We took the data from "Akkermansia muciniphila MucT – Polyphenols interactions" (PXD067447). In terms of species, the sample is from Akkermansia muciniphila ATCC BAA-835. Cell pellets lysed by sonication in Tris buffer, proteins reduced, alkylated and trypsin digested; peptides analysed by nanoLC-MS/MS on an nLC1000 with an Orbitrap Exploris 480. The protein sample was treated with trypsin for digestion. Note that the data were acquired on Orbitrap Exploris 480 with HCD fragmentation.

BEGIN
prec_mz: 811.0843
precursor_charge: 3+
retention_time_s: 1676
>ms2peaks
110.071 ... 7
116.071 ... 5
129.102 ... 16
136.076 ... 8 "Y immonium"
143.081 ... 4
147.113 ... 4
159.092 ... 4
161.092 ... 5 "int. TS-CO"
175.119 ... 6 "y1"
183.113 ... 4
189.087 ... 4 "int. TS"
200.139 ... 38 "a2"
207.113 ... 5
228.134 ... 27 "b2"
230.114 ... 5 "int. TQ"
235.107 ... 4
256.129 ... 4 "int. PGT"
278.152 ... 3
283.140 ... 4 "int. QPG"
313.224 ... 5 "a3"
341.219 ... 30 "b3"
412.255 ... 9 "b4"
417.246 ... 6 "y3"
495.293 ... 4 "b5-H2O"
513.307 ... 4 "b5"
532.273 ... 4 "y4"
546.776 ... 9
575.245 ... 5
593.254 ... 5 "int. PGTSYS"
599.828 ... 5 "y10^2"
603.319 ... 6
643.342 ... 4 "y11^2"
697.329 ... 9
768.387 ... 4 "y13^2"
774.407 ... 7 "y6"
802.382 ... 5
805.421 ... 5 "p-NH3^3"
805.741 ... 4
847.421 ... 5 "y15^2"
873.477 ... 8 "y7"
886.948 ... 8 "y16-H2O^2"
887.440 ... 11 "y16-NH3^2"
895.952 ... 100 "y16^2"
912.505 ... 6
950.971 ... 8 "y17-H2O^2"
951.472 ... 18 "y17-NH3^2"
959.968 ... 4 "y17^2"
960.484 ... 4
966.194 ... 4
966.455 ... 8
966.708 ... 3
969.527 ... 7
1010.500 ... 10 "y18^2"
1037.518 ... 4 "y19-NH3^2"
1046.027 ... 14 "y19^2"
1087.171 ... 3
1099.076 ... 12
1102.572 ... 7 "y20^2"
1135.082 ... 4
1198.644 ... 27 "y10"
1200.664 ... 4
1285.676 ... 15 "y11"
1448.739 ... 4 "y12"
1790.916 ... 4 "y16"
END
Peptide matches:
1. NLLATQPGTSYSPEVVNKDLER	0.99
Modifications: none; Elemental formula: C105H171N29O37; Calculated mass: 2430.2391 Da; Explained intensity: 75%; Cleavages seen: 15 of 21; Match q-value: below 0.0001; Protein match: Outer membrane protein assembly factor BamA (Amuc_1053, B2UQZ4); Protein positions: 84-105